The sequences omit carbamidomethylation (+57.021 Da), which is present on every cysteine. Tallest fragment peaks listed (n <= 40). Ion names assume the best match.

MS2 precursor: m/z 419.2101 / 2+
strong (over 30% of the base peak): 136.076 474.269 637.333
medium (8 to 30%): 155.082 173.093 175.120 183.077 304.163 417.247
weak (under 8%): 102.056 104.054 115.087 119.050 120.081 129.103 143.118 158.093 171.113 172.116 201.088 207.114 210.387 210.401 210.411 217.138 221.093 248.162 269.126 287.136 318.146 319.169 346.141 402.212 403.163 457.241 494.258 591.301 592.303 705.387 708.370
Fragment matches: 136.076 imm(Y); 474.269 y4; 637.333 y5; 175.120 y1; 173.093 a2; 304.163 y2; 417.247 y3; 183.077 b2-H2O; 346.141 b3-H2O; 102.056 a1; 201.088 b2; 221.093 internal YG; 708.370 y6; 287.136 y2-NH3; 403.163 b4-H2O; 457.241 y4-NH3; 171.113 internal GL; 143.118 internal GL-CO; 158.093 y1-NH3; 319.169 y5++
Plausible peptides: {"EAYGLER": 0.99}
Mods: none | Formula: C36H56N10O13 | Monoisotopic mass: 836.4028 Da | Precursor error: +3.4 ppm | Explained intensity: 80% | Species: Drosophila melanogaster | Observed mass: 836.406 Da | Order taken from the database: none

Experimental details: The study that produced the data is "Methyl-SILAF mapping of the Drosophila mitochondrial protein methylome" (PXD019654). The sample originates from Drosophila melanogaster. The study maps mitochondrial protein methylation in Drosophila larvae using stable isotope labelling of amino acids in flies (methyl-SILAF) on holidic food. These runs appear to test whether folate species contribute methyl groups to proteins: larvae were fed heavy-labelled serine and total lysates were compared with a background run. Proteins were proteolysed with trypsin. The fragmentation method was HCD.